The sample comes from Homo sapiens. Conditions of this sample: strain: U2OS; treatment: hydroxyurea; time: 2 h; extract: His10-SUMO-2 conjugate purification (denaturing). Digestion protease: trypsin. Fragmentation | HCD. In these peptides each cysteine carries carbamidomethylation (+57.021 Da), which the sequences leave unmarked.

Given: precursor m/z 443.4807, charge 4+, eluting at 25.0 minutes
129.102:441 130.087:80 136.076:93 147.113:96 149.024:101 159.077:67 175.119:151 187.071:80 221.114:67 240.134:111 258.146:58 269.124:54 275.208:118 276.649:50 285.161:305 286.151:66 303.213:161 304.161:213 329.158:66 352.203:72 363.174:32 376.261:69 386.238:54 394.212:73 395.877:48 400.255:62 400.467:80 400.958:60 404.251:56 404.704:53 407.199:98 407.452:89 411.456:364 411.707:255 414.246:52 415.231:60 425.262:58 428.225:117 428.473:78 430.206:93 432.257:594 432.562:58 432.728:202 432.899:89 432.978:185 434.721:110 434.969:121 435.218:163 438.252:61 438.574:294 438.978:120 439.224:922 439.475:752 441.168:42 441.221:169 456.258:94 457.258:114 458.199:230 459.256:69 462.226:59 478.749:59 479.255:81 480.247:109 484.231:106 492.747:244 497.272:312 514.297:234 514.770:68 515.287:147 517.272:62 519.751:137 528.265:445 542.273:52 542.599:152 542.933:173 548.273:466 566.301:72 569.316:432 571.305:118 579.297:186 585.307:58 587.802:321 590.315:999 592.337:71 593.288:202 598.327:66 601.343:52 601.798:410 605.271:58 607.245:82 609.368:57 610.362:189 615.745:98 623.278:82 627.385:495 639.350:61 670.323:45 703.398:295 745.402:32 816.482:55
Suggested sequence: (carb)-EREQRLEAFHERK
ID confidence: 0.99
PTMs: carbamylation on the N-terminus | Error: +0.9 ppm | Explained intensity: 42% | Source protein: Scaffold attachment factor B2 (SAFB2, Q14151) | Location: 646-658 | Organism: Homo sapiens | Residues the ladder does not order: Q4-L6
Assigned peaks:
129.102	y1-H2O
130.087	y1-NH3
147.113	y1
276.649	y4-NH3++
285.161	y4++
303.213	y2
329.158	b2
363.174	b5-NH3++
394.212	y6++
400.467	y12++++
414.246	y3-H2O
415.231	y3-NH3
428.225	b6++
430.206	a3
432.257	y3
438.574	y10+++
438.978	p-H2O++++
439.224	p-NH3++++
439.475	p-NH3++++ isotope
441.168	b3-NH3
458.199	b3
484.231	b7-NH3++
492.747	b7++
519.751	b8-NH3++
528.265	b8++
542.273	b12+++
569.316	y4
593.288	b9-NH3++
601.798	b9++
670.323	b10++